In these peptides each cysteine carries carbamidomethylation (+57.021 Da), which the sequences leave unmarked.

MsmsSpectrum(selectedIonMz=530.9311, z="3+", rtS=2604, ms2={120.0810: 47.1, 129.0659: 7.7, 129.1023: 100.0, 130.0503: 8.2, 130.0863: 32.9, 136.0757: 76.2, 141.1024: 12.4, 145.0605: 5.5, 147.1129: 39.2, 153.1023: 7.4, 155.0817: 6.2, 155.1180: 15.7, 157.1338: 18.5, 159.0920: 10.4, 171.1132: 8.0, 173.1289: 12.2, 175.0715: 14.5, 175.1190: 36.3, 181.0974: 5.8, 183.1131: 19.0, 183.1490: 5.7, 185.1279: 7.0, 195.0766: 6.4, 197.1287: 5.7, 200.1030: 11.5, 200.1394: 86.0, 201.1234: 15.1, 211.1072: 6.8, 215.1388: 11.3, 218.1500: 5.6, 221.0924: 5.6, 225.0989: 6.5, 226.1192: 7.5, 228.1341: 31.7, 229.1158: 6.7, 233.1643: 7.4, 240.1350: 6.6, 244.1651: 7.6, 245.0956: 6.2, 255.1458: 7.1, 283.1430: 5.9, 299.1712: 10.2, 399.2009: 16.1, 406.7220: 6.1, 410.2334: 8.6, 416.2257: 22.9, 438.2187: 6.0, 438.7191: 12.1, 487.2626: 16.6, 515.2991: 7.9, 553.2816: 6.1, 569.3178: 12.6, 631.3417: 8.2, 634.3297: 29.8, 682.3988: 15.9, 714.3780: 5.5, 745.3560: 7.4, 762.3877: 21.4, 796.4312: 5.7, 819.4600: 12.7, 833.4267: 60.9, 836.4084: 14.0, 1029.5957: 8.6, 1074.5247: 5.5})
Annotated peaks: y1-H2O 129.1023 | F immonium 120.0810 | y1 147.1129 | y1-NH3 130.0863 | y6 836.4084 | W immonium 159.0920 | b2-NH3 195.0766 | y4 553.2816 | y3++ 197.1287
Peptide matches:
  NPDGDKKPWCFVK, probability 0.90
Mods: only the fixed ones; Chemical formula: C72H107N19O20S; Cleavages seen: 4 of 12; Order taken from the database: N1-K7, P8-W9, F11-V12
Likely interfering peptide: NIAQFAPGSR (2+), giving y1 175.1190 | b2 228.1341 | b3 299.1712 | y4 416.2257 | y5 487.2626 | y6 634.3297 | y7 762.3877 | y8 833.4267

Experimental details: Protease for the digest: trypsin. The peptides were measured on Q Exactive.